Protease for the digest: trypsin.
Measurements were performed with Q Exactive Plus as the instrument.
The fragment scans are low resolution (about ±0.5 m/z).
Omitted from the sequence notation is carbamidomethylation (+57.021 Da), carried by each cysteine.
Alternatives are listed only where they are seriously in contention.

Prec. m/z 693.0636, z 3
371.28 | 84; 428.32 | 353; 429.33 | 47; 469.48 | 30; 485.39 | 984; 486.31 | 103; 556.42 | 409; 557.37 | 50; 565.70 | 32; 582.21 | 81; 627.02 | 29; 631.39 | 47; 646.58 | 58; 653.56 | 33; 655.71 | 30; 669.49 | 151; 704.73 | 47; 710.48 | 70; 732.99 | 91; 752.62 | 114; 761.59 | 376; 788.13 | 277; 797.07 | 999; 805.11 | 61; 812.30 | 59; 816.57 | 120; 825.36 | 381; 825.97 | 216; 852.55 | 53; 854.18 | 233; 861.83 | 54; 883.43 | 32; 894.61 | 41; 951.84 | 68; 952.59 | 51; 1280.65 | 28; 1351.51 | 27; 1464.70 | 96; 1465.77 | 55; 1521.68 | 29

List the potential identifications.
AGNILLKPASEGTGVIAGGPVR, almost certain, 99%

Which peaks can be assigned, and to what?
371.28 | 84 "y3"; 428.32 | 353 "y4"; 429.33 | 47 "y4 M+1"; 469.48 | 30 "b5"; 485.39 | 984 "y5"; 486.31 | 103 "y5 M+1"; 556.42 | 409 "y6"; 557.37 | 50 "y6 M+1"; 565.70 | 32 "n/a"; 582.21 | 81 "b6"; 627.02 | 29 "n/a"; 631.39 | 47 "n/a"; 646.58 | 58 "b14-18^2"; 653.56 | 33 "n/a"; 655.71 | 30 "b14^2"; 669.49 | 151 "y7"; 704.73 | 47 "n/a"; 710.48 | 70 "b7"; 732.99 | 91 "n/a"; 752.62 | 114 "b16-18^2"; 761.59 | 376 "b16^2"; 788.13 | 277 "b17-18^2"; 797.07 | 999 "b17^2"; 805.11 | 61 "y17^2"; 812.30 | 59 "n/a"; 816.57 | 120 "b18-18^2"; 825.36 | 381 "b18^2 or y9"; 825.97 | 216 "n/a"; 852.55 | 53 "y18-18^2"; 854.18 | 233 "b19^2"; 861.83 | 54 "y18^2"; 883.43 | 32 "n/a"; 894.61 | 41 "n/a"; 951.84 | 68 "n/a"; 952.59 | 51 "n/a"; 1280.65 | 28 "n/a"; 1351.51 | 27 "n/a"; 1464.70 | 96 "n/a"; 1465.77 | 55 "n/a"; 1521.68 | 29 "n/a"

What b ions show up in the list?
b5, b6, b7, b14, b16, b17 and b19.

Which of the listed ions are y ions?
y3, y4, y5, y6, y7, y17 and y18.

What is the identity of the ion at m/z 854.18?
Assignment for m/z 854.18: b19^2, i.e. the first 19 residues (AGNILLKPASEGTGVIAGG), charge 2+.